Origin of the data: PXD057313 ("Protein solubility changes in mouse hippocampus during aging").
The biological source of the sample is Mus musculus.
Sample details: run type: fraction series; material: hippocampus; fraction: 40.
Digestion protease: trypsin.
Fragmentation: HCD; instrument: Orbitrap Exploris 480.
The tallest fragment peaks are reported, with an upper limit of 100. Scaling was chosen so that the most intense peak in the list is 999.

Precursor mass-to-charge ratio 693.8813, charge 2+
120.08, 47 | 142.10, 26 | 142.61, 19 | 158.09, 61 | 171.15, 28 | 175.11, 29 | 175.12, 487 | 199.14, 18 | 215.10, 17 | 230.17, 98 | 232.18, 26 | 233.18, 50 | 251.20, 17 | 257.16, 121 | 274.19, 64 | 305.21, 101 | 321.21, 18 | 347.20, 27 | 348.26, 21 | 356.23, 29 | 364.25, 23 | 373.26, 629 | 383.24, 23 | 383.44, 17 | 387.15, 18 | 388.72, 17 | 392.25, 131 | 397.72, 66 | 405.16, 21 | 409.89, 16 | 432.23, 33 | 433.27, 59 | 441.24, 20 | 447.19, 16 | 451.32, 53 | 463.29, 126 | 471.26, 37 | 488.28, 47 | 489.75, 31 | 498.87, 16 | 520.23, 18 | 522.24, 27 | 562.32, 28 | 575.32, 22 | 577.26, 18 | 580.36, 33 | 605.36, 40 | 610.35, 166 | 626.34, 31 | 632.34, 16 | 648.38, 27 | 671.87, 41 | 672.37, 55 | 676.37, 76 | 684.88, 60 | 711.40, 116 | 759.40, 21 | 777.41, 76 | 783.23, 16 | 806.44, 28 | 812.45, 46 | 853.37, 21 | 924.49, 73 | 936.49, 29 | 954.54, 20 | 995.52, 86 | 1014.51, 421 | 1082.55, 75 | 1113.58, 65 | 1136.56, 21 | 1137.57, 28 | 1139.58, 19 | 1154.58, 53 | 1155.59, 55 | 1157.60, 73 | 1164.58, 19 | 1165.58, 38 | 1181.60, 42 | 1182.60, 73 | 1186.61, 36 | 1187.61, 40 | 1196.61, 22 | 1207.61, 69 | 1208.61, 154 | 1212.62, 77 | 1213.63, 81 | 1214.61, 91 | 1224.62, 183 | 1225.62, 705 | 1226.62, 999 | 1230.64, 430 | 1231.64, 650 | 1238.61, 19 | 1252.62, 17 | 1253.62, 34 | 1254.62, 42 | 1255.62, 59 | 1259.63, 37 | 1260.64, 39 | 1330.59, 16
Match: (tmtpro)-SAFTTSDVVR
Certainty: very high, 99%
Alternatives: n/a
PTMs: a TMTpro tag on the N-terminus | Mass error: +0.4 ppm | Explained intensity: 37% | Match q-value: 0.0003 | Protein's organism: Mus musculus | Neutral mass: 1385.748 Da
Fragment matches:
- 175.12: y1
- 274.19: y2
- 373.26: y3
- 488.28: y4
- 575.32: y5
- 676.37: y6
- 777.41: y7
- 924.49: y8
- 995.52: y9
- 392.25: b1
- 463.29: b2
- 610.35: b3
- 711.40: b4
- 812.45: b5
- 1014.51: b7
- 1113.58: b8
- 158.09: y1-NH3
- 257.16: y2-NH3
- 356.23: y3-NH3
- 471.26: y4-NH3
- 759.40: y7-H2O
- 489.75: y9-NH3++
- 364.25: a1
- 684.88: parent-H2O++
- 405.16: TTSD internal
- 120.08: immonium F
- 305.21: intact tag